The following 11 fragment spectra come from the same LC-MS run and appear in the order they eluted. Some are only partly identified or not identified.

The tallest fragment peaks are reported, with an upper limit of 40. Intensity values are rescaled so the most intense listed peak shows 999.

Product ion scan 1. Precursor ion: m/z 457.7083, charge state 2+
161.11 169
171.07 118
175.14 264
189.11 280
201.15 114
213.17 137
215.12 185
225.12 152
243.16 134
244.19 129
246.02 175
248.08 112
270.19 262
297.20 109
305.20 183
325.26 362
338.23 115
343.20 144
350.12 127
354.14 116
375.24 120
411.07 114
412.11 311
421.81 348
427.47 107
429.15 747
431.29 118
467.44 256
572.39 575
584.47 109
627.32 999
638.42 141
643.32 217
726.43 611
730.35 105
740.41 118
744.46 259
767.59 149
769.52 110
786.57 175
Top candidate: STVC(cam)EYR (prob. 95%)
Backbone bonds with an ion: 4 of 6 | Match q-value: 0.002 | Residues the ladder does not order: S1-T2, C4-E5
Ions assigned:
161.11 169 a2
171.07 118 b2-H2O
175.14 264 y1
189.11 280 b2
201.15 114 none
213.17 137 none
215.12 185 none
225.12 152 none
243.16 134 none
244.19 129 none
246.02 175 none
248.08 112 none
270.19 262 b3-H2O
297.20 109 none
305.20 183 none
325.26 362 none
338.23 115 y2
343.20 144 none
350.12 127 none
354.14 116 none
375.24 120 none
411.07 114 none
412.11 311 none
421.81 348 none
427.47 107 none
429.15 747 none
431.29 118 none
467.44 256 none
572.39 575 none
584.47 109 none
627.32 999 y4
638.42 141 none
643.32 217 none
726.43 611 y5
730.35 105 none
740.41 118 b6
744.46 259 none
767.59 149 none
769.52 110 none
786.57 175 none

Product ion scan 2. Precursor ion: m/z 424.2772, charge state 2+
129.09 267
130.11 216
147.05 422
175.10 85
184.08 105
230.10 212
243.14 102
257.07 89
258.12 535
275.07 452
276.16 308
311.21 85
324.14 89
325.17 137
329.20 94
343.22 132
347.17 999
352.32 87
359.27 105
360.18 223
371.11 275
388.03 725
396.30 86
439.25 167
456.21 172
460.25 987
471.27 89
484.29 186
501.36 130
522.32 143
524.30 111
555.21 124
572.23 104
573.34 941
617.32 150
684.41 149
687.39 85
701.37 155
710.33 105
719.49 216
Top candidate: AQLFLKK (prob. 35%); alternatively AQFLLKK (prob. 10%)
The order of two neighbouring residues is in doubt.
Ions assigned under the best match:
129.09 267 y1-H2O
130.11 216 none
147.05 422 y1
175.10 85 none
184.08 105 none
230.10 212 none
243.14 102 none
257.07 89 y2-H2O
258.12 535 none
275.07 452 y2
276.16 308 none
311.21 85 none
324.14 89 none
325.17 137 none
329.20 94 none
343.22 132 none
347.17 999 none
352.32 87 none
359.27 105 none
360.18 223 none
371.11 275 y3-NH3
388.03 725 y3
396.30 86 none
439.25 167 none
456.21 172 none
460.25 987 b4
471.27 89 none
484.29 186 none
501.36 130 none
522.32 143 none
524.30 111 none
555.21 124 b5-H2O
572.23 104 none
573.34 941 b5
617.32 150 none
684.41 149 b6-NH3
687.39 85 none
701.37 155 b6
710.33 105 none
719.49 216 none

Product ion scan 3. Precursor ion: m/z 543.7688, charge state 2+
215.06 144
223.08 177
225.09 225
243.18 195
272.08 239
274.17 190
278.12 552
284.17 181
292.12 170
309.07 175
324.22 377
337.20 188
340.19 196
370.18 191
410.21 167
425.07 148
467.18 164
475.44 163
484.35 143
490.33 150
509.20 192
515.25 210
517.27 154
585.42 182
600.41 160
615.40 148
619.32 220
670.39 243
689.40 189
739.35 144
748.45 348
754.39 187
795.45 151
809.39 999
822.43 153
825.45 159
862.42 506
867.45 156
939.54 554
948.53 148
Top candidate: SHNELLDMK (prob. 65%)
Ions assigned:
215.06 144 none
223.08 177 none
225.09 225 b2
243.18 195 none
272.08 239 none
274.17 190 none
278.12 552 y2
284.17 181 none
292.12 170 none
309.07 175 none
324.22 377 none
337.20 188 none
340.19 196 none
370.18 191 none
410.21 167 none
425.07 148 none
467.18 164 none
475.44 163 none
484.35 143 none
490.33 150 none
509.20 192 none
515.25 210 none
517.27 154 none
585.42 182 none
600.41 160 none
615.40 148 none
619.32 220 y5
670.39 243 none
689.40 189 none
739.35 144 none
748.45 348 y6
754.39 187 none
795.45 151 none
809.39 999 b7
822.43 153 none
825.45 159 none
862.42 506 y7
867.45 156 none
939.54 554 none
948.53 148 none

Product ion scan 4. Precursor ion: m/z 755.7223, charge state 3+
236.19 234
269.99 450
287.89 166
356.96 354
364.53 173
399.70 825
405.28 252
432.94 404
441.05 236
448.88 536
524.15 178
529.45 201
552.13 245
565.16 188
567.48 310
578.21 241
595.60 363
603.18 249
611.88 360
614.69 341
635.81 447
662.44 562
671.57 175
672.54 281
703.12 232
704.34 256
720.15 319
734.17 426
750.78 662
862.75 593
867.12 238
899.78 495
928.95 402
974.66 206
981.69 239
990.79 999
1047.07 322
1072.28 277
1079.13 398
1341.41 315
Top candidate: no reliable match

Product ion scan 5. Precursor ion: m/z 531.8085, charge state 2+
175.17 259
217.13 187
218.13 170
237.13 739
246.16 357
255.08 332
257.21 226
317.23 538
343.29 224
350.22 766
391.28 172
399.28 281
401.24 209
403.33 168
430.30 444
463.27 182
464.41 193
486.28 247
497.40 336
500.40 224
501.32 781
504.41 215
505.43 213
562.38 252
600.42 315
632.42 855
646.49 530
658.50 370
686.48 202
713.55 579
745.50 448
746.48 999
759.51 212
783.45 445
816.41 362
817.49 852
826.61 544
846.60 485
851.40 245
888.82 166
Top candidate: RLYEALAAR (prob. 70%)
Ions assigned:
175.17 259 y1
217.13 187 none
218.13 170 none
237.13 739 none
246.16 357 y2
255.08 332 none
257.21 226 none
317.23 538 y3
343.29 224 none
350.22 766 none
391.28 172 none
399.28 281 none
401.24 209 none
403.33 168 none
430.30 444 y4
463.27 182 none
464.41 193 none
486.28 247 none
497.40 336 none
500.40 224 none
501.32 781 y5
504.41 215 none
505.43 213 none
562.38 252 b4
600.42 315 none
632.42 855 none
646.49 530 none
658.50 370 none
686.48 202 none
713.55 579 none
745.50 448 none
746.48 999 b6
759.51 212 none
783.45 445 none
816.41 362 none
817.49 852 b7
826.61 544 none
846.60 485 none
851.40 245 none
888.82 166 none

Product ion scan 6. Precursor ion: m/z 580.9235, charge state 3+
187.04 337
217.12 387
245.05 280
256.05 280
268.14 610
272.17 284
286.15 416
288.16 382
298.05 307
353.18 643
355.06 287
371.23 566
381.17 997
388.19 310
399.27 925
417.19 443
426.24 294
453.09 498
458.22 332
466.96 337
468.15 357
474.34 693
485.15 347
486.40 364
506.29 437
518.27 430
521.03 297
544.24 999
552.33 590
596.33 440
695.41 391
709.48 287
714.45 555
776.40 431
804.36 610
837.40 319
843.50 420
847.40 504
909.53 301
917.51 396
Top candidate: no confident match

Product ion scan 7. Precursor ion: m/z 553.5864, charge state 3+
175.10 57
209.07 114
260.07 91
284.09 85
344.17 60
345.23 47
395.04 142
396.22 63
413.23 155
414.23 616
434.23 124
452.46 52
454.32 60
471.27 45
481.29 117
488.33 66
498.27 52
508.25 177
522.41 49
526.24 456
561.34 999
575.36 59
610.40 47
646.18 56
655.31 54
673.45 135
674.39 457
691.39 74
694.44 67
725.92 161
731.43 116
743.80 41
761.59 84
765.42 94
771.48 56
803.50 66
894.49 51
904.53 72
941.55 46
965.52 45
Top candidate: unidentified

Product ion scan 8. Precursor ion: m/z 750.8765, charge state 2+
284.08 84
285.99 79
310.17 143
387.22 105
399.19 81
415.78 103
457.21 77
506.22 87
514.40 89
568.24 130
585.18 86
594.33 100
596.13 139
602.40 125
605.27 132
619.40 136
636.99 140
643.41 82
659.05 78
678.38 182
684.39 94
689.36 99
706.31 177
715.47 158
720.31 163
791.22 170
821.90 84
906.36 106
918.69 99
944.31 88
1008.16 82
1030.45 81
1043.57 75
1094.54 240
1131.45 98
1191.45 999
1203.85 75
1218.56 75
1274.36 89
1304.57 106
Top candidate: VPLPSTDEENMIR (prob. 90%)
Backbone bonds with an ion: 5 of 12 | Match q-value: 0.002 | Residues the ladder does not order: V1-P2, S5-T6, E8-R13
Ions assigned:
284.08 84 none
285.99 79 none
310.17 143 b3
387.22 105 y6-H2O++
399.19 81 none
415.78 103 none
457.21 77 none
506.22 87 none
514.40 89 none
568.24 130 none
585.18 86 none
594.33 100 none
596.13 139 y10++
602.40 125 none
605.27 132 none
619.40 136 none
636.99 140 none
643.41 82 none
659.05 78 none
678.38 182 none
684.39 94 none
689.36 99 none
706.31 177 none
715.47 158 none
720.31 163 none
791.22 170 y6
821.90 84 none
906.36 106 y7
918.69 99 none
944.31 88 none
1008.16 82 none
1030.45 81 none
1043.57 75 none
1094.54 240 y9
1131.45 98 none
1191.45 999 y10
1203.85 75 none
1218.56 75 none
1274.36 89 none
1304.57 106 y11

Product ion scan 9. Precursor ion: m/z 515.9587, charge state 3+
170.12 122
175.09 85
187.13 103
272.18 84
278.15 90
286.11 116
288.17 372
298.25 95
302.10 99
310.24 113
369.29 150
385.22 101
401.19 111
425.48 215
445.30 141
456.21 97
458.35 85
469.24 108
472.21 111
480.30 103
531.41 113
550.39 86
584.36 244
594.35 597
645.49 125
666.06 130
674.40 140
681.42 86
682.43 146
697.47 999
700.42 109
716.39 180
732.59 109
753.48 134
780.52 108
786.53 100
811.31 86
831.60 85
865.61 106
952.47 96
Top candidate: YHIGLIPASPPQPR (prob. 90%)
Backbone bonds with an ion: 6 of 13 | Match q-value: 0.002 | Residues the ladder does not order: Y1-L5, P7-A8, P10-Q12
Ions assigned:
170.12 122 none
175.09 85 y1
187.13 103 none
272.18 84 y2
278.15 90 none
286.11 116 none
288.17 372 none
298.25 95 none
302.10 99 none
310.24 113 none
369.29 150 none
385.22 101 none
401.19 111 none
425.48 215 y8++
445.30 141 none
456.21 97 none
458.35 85 none
469.24 108 none
472.21 111 none
480.30 103 y4-NH3
531.41 113 none
550.39 86 none
584.36 244 b5
594.35 597 y5
645.49 125 none
666.06 130 none
674.40 140 none
681.42 86 y6
682.43 146 none
697.47 999 b6
700.42 109 none
716.39 180 none
732.59 109 none
753.48 134 none
780.52 108 none
786.53 100 none
811.31 86 none
831.60 85 none
865.61 106 b8
952.47 96 b9

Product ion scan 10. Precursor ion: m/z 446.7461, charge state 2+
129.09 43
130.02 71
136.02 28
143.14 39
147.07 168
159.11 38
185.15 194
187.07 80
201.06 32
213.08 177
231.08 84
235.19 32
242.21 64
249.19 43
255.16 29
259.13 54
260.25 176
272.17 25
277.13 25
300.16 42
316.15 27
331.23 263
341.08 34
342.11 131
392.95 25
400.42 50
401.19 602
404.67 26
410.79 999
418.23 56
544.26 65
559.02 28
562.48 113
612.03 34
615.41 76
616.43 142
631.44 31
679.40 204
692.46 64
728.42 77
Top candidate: EFGIDALK (prob. 90%)
Backbone bonds with an ion: 4 of 7 | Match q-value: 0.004 | Residues the ladder does not order: E1-F2, G3-D5
Ions assigned:
129.09 43 y1-H2O
130.02 71 none
136.02 28 none
143.14 39 none
147.07 168 y1
159.11 38 none
185.15 194 none
187.07 80 none
201.06 32 none
213.08 177 none
231.08 84 none
235.19 32 none
242.21 64 y2-H2O
249.19 43 a2
255.16 29 none
259.13 54 b2-H2O
260.25 176 y2
272.17 25 none
277.13 25 b2
300.16 42 none
316.15 27 b3-H2O
331.23 263 y3
341.08 34 none
342.11 131 none
392.95 25 none
400.42 50 none
401.19 602 none
404.67 26 none
410.79 999 none
418.23 56 none
544.26 65 b5-H2O
559.02 28 none
562.48 113 b5
612.03 34 none
615.41 76 b6-H2O
616.43 142 y6
631.44 31 none
679.40 204 none
692.46 64 none
728.42 77 b7-H2O

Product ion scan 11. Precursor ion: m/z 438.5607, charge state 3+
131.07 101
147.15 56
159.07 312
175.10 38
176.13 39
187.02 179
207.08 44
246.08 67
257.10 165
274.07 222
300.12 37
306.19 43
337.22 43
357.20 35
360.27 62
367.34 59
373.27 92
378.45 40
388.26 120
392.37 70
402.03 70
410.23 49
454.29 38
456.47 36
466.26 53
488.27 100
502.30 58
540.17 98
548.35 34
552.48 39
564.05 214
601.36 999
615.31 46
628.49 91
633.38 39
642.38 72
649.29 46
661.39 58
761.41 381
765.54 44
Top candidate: no reliable match

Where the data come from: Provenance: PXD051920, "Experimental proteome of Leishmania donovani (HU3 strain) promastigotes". Species: Leishmania donovani. Sample details: strain: HU3; material: promastigote cells; time: mid-logarithmic growth phase; medium: RPMI with 10% fetal bovine serum and hemin. Digestion protease: trypsin. The mass spectrometer was LTQ Orbitrap Velos. MS2 resolution: low (0.5 m/z tolerance).